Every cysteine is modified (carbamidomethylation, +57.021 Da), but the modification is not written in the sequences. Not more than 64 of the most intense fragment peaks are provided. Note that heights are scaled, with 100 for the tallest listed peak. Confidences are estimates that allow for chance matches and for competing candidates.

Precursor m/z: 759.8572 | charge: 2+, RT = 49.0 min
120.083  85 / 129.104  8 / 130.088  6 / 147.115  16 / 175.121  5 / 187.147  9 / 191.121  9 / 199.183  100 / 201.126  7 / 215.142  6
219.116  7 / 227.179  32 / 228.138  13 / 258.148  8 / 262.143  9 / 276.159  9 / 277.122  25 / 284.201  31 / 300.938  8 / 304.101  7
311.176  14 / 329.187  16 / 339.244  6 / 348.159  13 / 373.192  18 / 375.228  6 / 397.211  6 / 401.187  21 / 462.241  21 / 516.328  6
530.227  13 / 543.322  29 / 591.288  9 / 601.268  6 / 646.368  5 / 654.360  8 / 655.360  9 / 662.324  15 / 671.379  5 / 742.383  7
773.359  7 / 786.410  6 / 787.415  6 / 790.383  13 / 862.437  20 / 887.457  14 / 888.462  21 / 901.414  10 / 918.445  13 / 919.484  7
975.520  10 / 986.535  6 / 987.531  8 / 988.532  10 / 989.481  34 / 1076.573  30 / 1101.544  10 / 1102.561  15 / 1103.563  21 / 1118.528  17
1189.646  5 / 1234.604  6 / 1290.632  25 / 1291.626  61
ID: (pyro)-QAAFEAQQAEWEK, 0.99
Formula: C68H95N17O23
Calculated monoisotopic mass: 1517.6787 Da
Precursor mass error: +13.9 ppm
Cleavages seen: 9 of 12
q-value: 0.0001
Neutral mass: 1517.700 Da
Ion assignments: 120.083 = F immonium | 989.481 = y8 | 401.187 = b4 | 462.241 = y3 | 373.192 = a4 | 1118.528 = y9 | 147.115 = y1 | 662.324 = y5 | 790.383 = y6 | 918.445 = y7 | 348.159 = int. AFE | 530.227 = b5 | 901.414 = y7-NH3 | 591.288 = y4 | 276.159 = y2 | 129.104 = y1-H2O | 258.148 = y2-H2O | 773.359 = y6-NH3 | 130.088 = y1-NH3 | 601.268 = b6
Looks chimeric with: IIGMDVTDQPALDK [z=2] - 227.179 = b2 | 262.143 = y2 | 284.201 = b3 | 375.228 = y3 | 543.322 = y5 | 671.379 = y6 | 786.410 = y7 | 887.457 = y8 | 986.535 = y9

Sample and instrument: Sample details: material: bacterial cells; medium: meat simulation medium; time: exponential growth phase. Proteolysis was carried out with trypsin. How were the spectra acquired? On Q Exactive HF-X, using HCD.